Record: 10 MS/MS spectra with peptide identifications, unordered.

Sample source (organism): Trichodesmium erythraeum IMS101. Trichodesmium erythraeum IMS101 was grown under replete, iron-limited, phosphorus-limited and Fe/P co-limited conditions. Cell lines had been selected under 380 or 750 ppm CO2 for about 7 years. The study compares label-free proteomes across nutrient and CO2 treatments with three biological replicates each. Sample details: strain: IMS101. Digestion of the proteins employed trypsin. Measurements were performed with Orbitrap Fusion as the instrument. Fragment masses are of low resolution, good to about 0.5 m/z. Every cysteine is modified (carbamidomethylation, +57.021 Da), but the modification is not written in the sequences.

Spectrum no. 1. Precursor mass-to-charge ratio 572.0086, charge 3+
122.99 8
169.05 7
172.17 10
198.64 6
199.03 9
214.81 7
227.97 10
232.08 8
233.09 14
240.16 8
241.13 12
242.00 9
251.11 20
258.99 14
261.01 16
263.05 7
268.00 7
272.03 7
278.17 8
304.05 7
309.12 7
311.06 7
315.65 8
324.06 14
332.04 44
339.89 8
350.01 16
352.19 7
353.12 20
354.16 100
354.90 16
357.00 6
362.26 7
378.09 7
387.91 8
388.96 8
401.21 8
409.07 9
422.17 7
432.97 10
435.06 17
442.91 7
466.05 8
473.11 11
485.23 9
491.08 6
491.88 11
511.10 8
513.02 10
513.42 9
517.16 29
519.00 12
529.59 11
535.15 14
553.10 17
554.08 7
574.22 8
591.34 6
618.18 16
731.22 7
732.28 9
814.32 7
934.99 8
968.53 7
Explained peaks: y5 at 517.16 | y6 at 618.18 | y2 at 232.08 | y7 at 731.22
Plausible peptides:
1. TTLLSILAGLLTPTSGR 90%

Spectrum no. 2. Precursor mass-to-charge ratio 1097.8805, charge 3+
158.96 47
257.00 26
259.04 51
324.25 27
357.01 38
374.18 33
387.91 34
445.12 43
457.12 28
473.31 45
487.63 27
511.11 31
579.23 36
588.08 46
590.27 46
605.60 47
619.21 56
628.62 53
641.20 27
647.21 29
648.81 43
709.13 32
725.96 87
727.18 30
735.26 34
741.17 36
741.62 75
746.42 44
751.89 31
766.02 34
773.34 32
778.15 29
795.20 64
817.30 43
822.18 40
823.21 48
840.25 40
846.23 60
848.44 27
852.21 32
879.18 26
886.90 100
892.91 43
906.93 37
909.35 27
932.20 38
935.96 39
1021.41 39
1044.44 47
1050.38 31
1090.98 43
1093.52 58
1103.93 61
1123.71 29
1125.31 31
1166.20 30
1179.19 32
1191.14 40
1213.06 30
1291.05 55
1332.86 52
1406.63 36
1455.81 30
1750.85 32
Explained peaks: W immonium at 158.96 | b8 at 817.30 | y6 at 735.26 | y3 at 374.18 | y14 at 1750.85 | b21++ at 1166.20 | y19++ at 1123.71 | y7 at 848.44
Plausible peptides:
1. VGVYPATENDLPDGLWM[Oxidation]QVDNLLVFDQVK 90%

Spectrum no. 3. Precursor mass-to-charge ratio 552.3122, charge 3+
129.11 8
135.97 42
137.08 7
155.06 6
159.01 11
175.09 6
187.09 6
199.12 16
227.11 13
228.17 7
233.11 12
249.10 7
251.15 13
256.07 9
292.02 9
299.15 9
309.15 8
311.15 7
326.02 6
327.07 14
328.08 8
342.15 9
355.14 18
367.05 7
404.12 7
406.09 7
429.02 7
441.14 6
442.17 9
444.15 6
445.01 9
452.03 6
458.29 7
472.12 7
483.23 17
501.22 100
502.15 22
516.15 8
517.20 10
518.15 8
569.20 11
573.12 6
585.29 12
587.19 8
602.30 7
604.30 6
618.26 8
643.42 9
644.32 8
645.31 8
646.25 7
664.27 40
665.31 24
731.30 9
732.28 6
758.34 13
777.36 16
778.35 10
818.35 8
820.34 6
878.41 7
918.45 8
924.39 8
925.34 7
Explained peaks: y5 at 501.22 | Y immonium at 135.97 | y6 at 664.27 | y5 iso1 at 502.15 | y5-H2O at 483.23 | a2 at 199.12 | y7 at 777.36 | y5++ at 251.15 | b2 at 227.11 | b7 at 731.30 | y1-H2O at 129.11 | y8 at 924.39 | y4 at 404.12 | b8 at 878.41 | a6 at 604.30
Plausible peptides:
1. ILYQGGVFLYPGTVK 99%

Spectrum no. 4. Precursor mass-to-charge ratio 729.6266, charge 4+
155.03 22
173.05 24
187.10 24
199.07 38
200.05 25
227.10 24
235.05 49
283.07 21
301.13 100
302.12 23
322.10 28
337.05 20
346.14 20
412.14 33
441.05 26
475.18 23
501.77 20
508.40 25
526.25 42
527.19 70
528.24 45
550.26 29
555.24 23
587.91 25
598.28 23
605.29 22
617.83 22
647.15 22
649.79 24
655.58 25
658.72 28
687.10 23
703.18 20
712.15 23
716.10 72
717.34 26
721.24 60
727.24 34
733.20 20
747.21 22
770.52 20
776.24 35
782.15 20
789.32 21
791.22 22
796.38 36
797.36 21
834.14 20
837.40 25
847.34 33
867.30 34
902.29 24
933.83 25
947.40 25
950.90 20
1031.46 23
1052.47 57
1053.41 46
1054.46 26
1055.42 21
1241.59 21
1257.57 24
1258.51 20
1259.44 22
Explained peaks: y3 at 301.13 | y5 at 527.19 | y10 at 1052.47 | y10 iso1 at 1053.41 | y21+++ at 796.38 | b11++ at 658.72 | y2-NH3 at 187.10 | b2 at 173.05 | b2-H2O at 155.03 | y3-H2O at 283.07
Plausible peptides:
1. ATIEDIM[Oxidation]HFLELLPHSPILSDPEPGK 90%

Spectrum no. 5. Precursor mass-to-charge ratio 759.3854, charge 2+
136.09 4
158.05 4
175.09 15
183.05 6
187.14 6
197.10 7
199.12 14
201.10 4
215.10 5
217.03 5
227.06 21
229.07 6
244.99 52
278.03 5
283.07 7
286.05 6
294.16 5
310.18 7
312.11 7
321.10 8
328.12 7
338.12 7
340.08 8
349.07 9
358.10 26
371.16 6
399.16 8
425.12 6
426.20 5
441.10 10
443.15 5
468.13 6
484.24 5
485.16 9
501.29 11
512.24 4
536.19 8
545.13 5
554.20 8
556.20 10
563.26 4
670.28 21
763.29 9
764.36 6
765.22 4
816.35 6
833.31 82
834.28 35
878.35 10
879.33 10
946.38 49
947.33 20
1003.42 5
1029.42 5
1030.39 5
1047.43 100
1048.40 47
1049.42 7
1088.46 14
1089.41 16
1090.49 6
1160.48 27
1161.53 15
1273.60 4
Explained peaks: y8 at 1047.43 | y6 at 833.31 | b2 at 244.99 | y7 at 946.38 | y8 iso1 at 1048.40 | y6 iso1 at 834.28 | y9 at 1160.48 | b3 at 358.10 | y5 at 670.28 | b2-H2O at 227.06 | y7 iso1 at 947.33 | y9 iso1 at 1161.53 | y1 at 175.09 | y4 at 556.20 | y3 at 485.16 | b3-H2O at 340.08 | b5-H2O at 554.20 | y2-NH3 at 321.10 | y2 at 338.12 | y3-NH3 at 468.13 | y6-NH3 at 816.35 | a2 at 217.03 | y8-NH3 at 1030.39 | a4 at 443.15 | y8-H2O at 1029.42 | Y immonium at 136.09 | y1-NH3 at 158.05 | y10 at 1273.60
Plausible peptides:
1. EDLLTIYNAFYR 99%

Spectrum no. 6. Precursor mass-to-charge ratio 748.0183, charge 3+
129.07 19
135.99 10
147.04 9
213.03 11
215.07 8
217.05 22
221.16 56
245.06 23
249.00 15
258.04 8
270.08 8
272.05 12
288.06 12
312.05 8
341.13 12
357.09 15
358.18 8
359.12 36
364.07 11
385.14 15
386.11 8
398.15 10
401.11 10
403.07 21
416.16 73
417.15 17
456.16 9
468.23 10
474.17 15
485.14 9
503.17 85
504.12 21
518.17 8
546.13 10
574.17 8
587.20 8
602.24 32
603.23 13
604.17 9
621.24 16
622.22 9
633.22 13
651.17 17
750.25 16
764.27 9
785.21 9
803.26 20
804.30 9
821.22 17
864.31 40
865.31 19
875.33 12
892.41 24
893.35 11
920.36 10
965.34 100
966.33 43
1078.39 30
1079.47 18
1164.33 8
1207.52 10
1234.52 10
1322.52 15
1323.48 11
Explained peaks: y9 at 965.34 | y5 at 503.17 | y4 at 416.16 | a2 at 221.16 | y9 iso1 at 966.33 | y8 at 864.31 | y3 at 359.12 | y6 at 602.24 | y10 at 1078.39 | y2-NH3 at 245.06 | y5 iso1 at 504.12 | b8-H2O at 803.26 | y8 iso1 at 865.31 | y1-H2O at 129.07 | y10 iso1 at 1079.47 | y4 iso1 at 417.15 | b6 at 651.17 | b8 at 821.22 | y12 at 1322.52 | b2 at 249.00 | b6-H2O at 633.22 | y6 iso1 at 603.23 | y3-H2O at 341.13 | y12 iso1 at 1323.48 | y11 at 1207.52 | y4-H2O at 398.15 | b9 at 920.36 | y5-H2O at 485.14 | b7 at 764.27 | b8-H2O iso1 at 804.30 | y1 at 147.04 | b11 at 1164.33
Plausible peptides:
1. TFSEADLGVDEITDFVSGPDK 99%

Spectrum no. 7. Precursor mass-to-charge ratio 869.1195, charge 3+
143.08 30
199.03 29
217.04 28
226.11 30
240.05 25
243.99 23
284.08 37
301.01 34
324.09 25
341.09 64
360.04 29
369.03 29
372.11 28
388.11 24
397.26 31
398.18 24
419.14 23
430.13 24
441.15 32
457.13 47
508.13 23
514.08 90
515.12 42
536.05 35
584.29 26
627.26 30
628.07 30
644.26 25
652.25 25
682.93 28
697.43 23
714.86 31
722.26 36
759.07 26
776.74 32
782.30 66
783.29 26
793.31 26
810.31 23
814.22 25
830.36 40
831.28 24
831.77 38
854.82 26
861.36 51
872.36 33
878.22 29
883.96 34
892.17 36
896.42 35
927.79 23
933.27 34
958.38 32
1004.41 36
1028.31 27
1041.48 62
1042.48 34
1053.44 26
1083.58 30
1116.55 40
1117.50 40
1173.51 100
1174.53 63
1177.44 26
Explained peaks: y11 at 1173.51 | y8 at 830.36 | y2 at 284.08 | y19++ at 1004.41 | a2 at 143.08 | b4-H2O at 369.03 | y20++ at 1053.44 | y16++ at 854.82 | b3-H2O at 240.05 | y8 iso1 at 831.28
Plausible peptides:
1. GISEIVNLAPDDHAPFVGLSAFAHK 90%

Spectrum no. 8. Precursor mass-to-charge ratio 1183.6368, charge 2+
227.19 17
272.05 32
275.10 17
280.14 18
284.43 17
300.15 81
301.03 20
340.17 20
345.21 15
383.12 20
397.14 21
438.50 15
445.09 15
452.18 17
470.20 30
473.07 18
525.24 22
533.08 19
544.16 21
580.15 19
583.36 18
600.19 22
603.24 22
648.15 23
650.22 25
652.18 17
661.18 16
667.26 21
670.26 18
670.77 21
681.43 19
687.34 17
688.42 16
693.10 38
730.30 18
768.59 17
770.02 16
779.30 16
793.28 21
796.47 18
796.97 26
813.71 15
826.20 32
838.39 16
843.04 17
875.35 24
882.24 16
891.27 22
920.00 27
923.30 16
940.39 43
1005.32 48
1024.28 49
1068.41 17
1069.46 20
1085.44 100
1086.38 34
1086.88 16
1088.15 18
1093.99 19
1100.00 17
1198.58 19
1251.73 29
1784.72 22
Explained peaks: y10 at 1085.44 | b2 at 300.15 | y10 iso1 at 1086.38 | a2 at 272.05 | b4 at 470.20 | y8 at 875.35 | y6 at 648.15 | y11 at 1198.58 | y5 at 533.08 | b5 at 583.36 | y2 at 275.10 | b4-H2O at 452.18 | y3-NH3 at 345.21
Plausible peptides:
1. WLVALLDDEILPINLDNGSQK 90%

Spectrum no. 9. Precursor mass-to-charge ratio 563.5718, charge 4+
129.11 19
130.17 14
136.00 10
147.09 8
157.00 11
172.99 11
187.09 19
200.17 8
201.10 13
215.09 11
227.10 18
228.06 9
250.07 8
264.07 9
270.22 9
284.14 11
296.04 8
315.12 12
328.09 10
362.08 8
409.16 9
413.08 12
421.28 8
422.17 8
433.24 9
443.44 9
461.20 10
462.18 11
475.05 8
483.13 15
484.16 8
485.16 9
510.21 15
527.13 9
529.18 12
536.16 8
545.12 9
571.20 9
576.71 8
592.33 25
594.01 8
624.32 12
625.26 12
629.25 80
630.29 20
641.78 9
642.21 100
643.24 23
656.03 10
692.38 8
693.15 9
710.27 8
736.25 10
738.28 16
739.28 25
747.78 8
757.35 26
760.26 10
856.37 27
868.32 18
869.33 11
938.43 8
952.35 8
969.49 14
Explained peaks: y6 at 629.25 | y8 at 856.37 | y7 at 757.35 | b6 at 739.28 | y11++ at 592.33 | y6 iso1 at 630.29 | b7 at 868.32 | b4-NH3 at 510.21 | y9 at 969.49 | y6++ at 315.12 | b7 iso1 at 869.33 | y4 at 461.20 | b4 at 527.13 | b8++ or y9++ at 485.16 | b4++ at 264.07 | b11++ or y12++ at 641.78 | y13++ at 692.38 | y1 at 147.09 | b8-NH3 at 952.35
Plausible peptides:
1. IRQEDPETVTILVKPATNVK 99%

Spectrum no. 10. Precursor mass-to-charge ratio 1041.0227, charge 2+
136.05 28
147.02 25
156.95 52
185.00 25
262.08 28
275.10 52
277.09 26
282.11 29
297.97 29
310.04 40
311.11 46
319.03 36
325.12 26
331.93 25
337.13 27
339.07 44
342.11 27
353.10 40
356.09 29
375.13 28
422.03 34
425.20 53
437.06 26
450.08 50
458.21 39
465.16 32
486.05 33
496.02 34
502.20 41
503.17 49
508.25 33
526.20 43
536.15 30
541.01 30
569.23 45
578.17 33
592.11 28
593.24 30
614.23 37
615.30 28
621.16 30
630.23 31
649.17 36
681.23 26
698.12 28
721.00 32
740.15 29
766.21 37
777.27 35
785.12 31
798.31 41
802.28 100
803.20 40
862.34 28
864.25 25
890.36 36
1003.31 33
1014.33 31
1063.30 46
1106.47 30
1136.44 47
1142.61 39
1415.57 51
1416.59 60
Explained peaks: y6 at 802.28 | y3 at 425.20 | a2 at 156.95 | y12 at 1415.57 | b5 at 503.17 | y8 at 1063.30 | b4-NH3 at 339.07 | y4 at 526.20 | y2 at 310.04 | y6 iso1 at 803.20 | b6-NH3 at 649.17 | b4 at 356.09 | Y immonium at 136.05 | y1 at 147.02 | b2 at 185.00
Plausible peptides:
1. ALGNFYPAIANFYLTDYK 99%